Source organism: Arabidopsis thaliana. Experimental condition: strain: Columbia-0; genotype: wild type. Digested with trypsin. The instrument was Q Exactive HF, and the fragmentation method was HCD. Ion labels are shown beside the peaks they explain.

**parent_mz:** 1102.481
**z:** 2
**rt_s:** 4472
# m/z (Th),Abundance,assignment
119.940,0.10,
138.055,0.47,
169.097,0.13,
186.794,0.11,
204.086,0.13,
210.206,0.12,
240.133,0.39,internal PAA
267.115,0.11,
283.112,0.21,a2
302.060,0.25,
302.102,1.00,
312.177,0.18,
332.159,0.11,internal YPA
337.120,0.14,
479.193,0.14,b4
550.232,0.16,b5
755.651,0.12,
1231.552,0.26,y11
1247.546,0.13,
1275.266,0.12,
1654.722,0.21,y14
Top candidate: M(ox)YPAAPYYPMYGGHQQQVS
P(correct): 60%
Observed mass: 2202.947 Da